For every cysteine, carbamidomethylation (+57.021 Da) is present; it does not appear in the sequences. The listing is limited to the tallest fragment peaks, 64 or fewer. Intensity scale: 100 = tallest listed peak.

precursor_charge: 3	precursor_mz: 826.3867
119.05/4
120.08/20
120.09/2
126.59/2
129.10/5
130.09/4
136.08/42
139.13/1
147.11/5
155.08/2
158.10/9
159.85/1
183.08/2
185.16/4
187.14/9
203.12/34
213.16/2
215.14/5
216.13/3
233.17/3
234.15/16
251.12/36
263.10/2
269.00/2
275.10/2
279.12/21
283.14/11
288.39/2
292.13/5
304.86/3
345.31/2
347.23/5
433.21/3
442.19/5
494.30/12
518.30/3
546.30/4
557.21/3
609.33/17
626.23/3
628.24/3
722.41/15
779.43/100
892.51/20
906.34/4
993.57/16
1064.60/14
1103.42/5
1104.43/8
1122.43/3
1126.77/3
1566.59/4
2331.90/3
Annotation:
mz,ion
147.11,y(1) +K
234.15,y(2) +S
347.23,y(3) +L
494.30,y(4) +F
609.33,y(5) +D
722.41,y(6) +I
779.43,y(7) +G
892.51,y(8) +I
993.57,y(9) +T
1064.60,y(10) +A
279.12,b(2) +FM
442.19,b(3) +Y
557.21,b(4) +D
906.34,b(7) +SFD
129.10,y(1)-H2O
130.09,y(1)-NH3
216.13,y(2)-H2O
626.23,b(5)-H2O
1103.42,b(9)-H2O
251.12,a(2)
187.14,internal TI-CO
215.14,internal TI
263.10,internal FD
292.13,internal YQ
120.08,imm(F)
136.08,imm(Y)
1104.43,b(9)-H2O+i
Assignment: FMYDSFDNTYQATIGIDFLSK selected as M+1 (confidence 90%)
PTMs: none; Calculated mass: 2475.1304 Da; Share of listed intensity explained: 78%; Cleavages seen: 14 of 20; Neutral mass: 2476.138 Da (M+1 peak); Residues the ladder does not order: F1-M2, S5-D7, N8-Q11

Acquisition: Species sampled: Homo sapiens. Digest: trypsin. Precursor fragmentation: HCD.